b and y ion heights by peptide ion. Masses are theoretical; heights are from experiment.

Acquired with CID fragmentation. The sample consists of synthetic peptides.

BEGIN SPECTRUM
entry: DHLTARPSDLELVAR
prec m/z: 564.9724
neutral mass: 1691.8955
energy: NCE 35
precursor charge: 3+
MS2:
[253.093 200] <b2>
[345.224 20] <y3>
[347.685 70] <b6^2>
[366.177 120] <b3>
[451.751 20] <y8^2>
[458.309 50] <y4>
[467.225 30] <b4>
[497.241 60] <b9^2>
[500.277 30] <y9^2>
[538.262 70] <b5>
[553.783 250] <b10^2>
[578.328 30] <y10^2>
[587.351 30] <y5>
[613.846 130] <y11^2>
[618.304 50] <b11^2>
[664.370 779] <y12^2>
[674.846 50] <b12^2>
[700.435 70] <y6>
[720.912 999] <y13^2>
[724.381 30] <b13^2>
[999.547 20] <y9>
END SPECTRUM

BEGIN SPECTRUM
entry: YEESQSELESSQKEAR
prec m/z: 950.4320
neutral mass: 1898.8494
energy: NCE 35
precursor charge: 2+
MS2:
[293.113 50] <b2>
[375.199 80] <y3>
[422.156 80] <b3>
[503.294 110] <y4>
[509.188 50] <b4>
[524.275 20] <y9^2>
[588.796 10] <y10^2>
[631.352 90] <y5>
[632.312 80] <y11^2>
[637.246 40] <b5>
[696.342 50] <y12^2>
[718.384 240] <y6>
[724.278 30] <b6>
[739.858 260] <y13^2>
[763.336 10] <b13^2>
[804.379 589] <y14^2>
[805.416 999] <y7>
[853.321 50] <b7>
[863.376 10] <b15^2>
[868.900 100] <y15^2>
[934.459 569] <y8>
[966.405 40] <b8>
[1047.543 569] <y9>
[1095.448 60] <b9>
[1176.585 260] <y10>
[1182.480 20] <b10>
[1263.618 519] <y11>
[1269.512 10] <b11>
[1391.676 70] <y12>
[1397.570 20] <b12>
[1478.708 60] <y13>
[1525.665 20] <b13>
[1607.751 30] <y14>
[1654.708 100] <b14>
[1725.745 40] <b15>
END SPECTRUM

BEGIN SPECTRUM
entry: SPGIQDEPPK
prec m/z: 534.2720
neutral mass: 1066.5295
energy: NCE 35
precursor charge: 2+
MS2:
[185.092 100] <b2>
[242.114 210] <b3>
[244.166 170] <y2>
[341.218 999] <y3>
[355.198 230] <b4>
[357.177 80] <y6^2>
[413.719 40] <y7^2>
[442.230 70] <y8^2>
[470.261 470] <y4>
[483.256 80] <b5>
[490.756 789] <y9^2>
[585.288 270] <y5>
[598.283 509] <b6>
[713.346 929] <y6>
[727.326 509] <b7>
[824.378 60] <b8>
[826.430 160] <y7>
[883.452 500] <y8>
[921.431 20] <b9>
[980.505 20] <y9>
END SPECTRUM

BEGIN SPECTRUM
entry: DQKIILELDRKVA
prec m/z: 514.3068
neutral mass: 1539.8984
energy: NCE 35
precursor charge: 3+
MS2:
[237.163 250] <y4^2>
[244.093 150] <b2>
[351.219 400] <y6^2>
[415.740 100] <y7^2>
[472.282 200] <y8^2>
[473.319 250] <y4>
[485.272 400] <b4>
[528.824 250] <y9^2>
[585.366 650] <y10^2>
[588.346 200] <y5>
[598.356 150] <b5>
[612.851 100] <b10^2>
[649.414 999] <y11^2>
[676.898 350] <b11^2>
[701.430 200] <y6>
[711.440 50] <b6>
[726.433 50] <b12^2>
[830.473 150] <y7>
[840.483 100] <b7>
[943.557 50] <y8>
END SPECTRUM

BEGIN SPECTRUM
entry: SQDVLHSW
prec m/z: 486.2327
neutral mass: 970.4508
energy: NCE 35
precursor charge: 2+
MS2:
[205.097 130] <y1>
[216.098 350] <b2>
[292.129 160] <y2>
[331.125 180] <b3>
[384.188 30] <b7^2>
[429.188 240] <y3>
[430.193 180] <b4>
[442.717 50] <y7^2>
[542.272 280] <y4>
[543.277 140] <b5>
[641.341 180] <y5>
[680.336 150] <b6>
[756.367 999] <y6>
[767.368 160] <b7>
END SPECTRUM

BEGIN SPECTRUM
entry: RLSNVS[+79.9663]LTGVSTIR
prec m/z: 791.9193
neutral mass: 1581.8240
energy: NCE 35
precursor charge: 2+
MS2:
[270.192 40] <b2>
[288.203 10] <y2>
[357.224 10] <b3>
[367.214 10] <y7^2>
[389.251 10] <y3>
[423.756 10] <y8^2>
[471.267 60] <b4>
[476.283 120] <y4>
[554.282 10] <b10^2>
[570.336 130] <b5>
[575.351 20] <y5>
[597.798 10] <b11^2>
[613.811 20] <y11^2>
[632.373 140] <y6>
[648.321 20] <b12^2>
[657.327 40] <y12^2>
[704.863 40] <b13^2>
[713.869 50] <y13^2>
[733.420 999] <y7>
[737.334 60] <b6>
[846.504 240] <y8>
[1008.487 20] <b9>
[1013.503 100] <y9>
[1107.556 50] <b10>
[1112.571 20] <y10>
[1226.614 30] <y11>
[1295.635 30] <b12>
[1313.646 90] <y12>
[1408.720 30] <b13>
END SPECTRUM

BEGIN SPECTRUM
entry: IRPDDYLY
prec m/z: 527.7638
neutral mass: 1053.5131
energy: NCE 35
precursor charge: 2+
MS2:
[182.081 330] <y1>
[270.192 80] <b2>
[295.165 80] <y2>
[380.685 30] <b6^2>
[437.227 460] <b7^2>
[458.229 40] <y3>
[471.222 20] <y7^2>
[482.272 30] <b4>
[597.299 40] <b5>
[760.362 270] <b6>
[785.335 120] <y6>
[873.446 999] <b7>
END SPECTRUM

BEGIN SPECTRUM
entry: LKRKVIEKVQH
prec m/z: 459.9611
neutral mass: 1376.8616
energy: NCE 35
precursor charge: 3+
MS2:
[156.077 190] <y1>
[256.153 20] <y4^2>
[263.695 30] <b4^2>
[284.135 20] <y2>
[313.229 90] <b5^2>
[320.674 30] <y5^2>
[369.771 370] <b6^2>
[377.216 130] <y6^2>
[383.204 70] <y3>
[398.287 70] <b3>
[426.751 60] <y7^2>
[434.292 180] <b7^2>
[490.798 10] <y8^2>
[498.340 190] <b8^2>
[511.299 120] <y4>
[526.382 110] <b4>
[547.874 110] <b9^2>
[568.849 190] <y9^2>
[611.903 999] <b10^2>
[625.451 130] <b5>
[632.896 150] <y10^2>
[640.341 160] <y5>
[738.535 60] <b6>
[753.425 60] <y6>
[867.577 40] <b7>
[995.672 10] <b8>
END SPECTRUM

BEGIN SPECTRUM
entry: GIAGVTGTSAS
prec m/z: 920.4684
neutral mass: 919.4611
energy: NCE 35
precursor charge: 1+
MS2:
[365.167 26] <y4>
[398.240 26] <b5>
[422.188 26] <y5>
[499.287 105] <b6>
[523.236 197] <y6>
[556.309 131] <b7>
[622.304 66] <y7>
[657.357 171] <b8>
[679.326 105] <y8>
[744.389 263] <b9>
[750.363 237] <y9>
[815.426 999] <b10>
END SPECTRUM

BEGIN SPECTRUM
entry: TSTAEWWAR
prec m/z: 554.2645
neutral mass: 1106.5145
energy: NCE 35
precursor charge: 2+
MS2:
[175.119 120] <y1>
[189.087 200] <b2>
[246.156 240] <y2>
[361.172 120] <b4>
[432.235 599] <y3>
[460.225 799] <y7^2>
[490.214 280] <b5>
[503.741 240] <y8^2>
[618.315 999] <y4>
[676.294 200] <b6>
[747.357 879] <y5>
[818.394 639] <y6>
[862.373 120] <b7>
[919.442 959] <y7>
[933.410 200] <b8>
END SPECTRUM

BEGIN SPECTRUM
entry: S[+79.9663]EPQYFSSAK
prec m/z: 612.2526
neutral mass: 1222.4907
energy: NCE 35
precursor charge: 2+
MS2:
[297.048 40] <b2>
[305.182 30] <y3>
[392.214 150] <y4>
[464.232 999] <y8^2>
[522.160 40] <b4>
[539.282 140] <y5>
[685.223 70] <b5>
[702.346 90] <y6>
[830.404 50] <y7>
[832.291 50] <b6>
[927.457 320] <y8>
[1006.355 10] <b8>
[1077.392 10] <b9>
END SPECTRUM